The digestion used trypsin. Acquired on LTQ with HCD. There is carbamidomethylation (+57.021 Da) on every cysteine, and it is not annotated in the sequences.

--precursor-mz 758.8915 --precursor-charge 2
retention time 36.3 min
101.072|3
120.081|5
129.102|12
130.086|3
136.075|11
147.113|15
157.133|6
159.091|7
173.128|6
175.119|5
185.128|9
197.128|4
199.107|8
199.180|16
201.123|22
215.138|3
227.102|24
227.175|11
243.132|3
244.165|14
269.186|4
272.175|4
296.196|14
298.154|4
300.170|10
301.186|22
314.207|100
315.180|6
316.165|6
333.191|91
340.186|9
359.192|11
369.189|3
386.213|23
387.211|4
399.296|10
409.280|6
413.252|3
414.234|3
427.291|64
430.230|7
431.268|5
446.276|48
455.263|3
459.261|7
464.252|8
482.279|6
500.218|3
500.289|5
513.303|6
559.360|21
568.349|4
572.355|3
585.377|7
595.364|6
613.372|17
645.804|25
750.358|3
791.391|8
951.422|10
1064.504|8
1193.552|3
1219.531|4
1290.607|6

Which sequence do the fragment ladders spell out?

The precursor appears at m/z 758.8915 with charge 2+; its neutral mass is 1515.768 Da.

y series, read from the C-terminus, beginning at water plus a proton (19.018):
y1 147.113: +128.095 = K
y2 244.165: +97.052 = P
y ion 791.391: +547.226 = an open gap
y ion 951.422: +160.031 = C(+57.02)
y ion 1064.504: +113.082 = L/I
y ion 1193.552: +129.048 = E
y ion 1290.607: +97.055 = P
Beyond the last y ion, up to the whole peptide (MH+): 226.17 = maybe L/I + L/I

Partial sequence: [gap 226.17]PELC[gap 547.226]PK. Read L as L or I.

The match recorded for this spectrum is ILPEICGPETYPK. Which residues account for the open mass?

226.17 = IL (calculated 226.168)
547.226 = GPETY (calculated 547.228)
Whole peptide: calculated 1515.764 Da, measured 1515.768.

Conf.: 99%
Identified fragments: 129.102 = y1-H2O, 130.086 = y1-NH3, 136.075 = Y immonium, 147.113 = y1, 199.180 = a2, 227.175 = b2, 244.165 = y2, 645.804 = y11++, 791.391 = y7, 951.422 = y8, 1064.504 = y9, 1193.552 = y10, 1290.607 = y11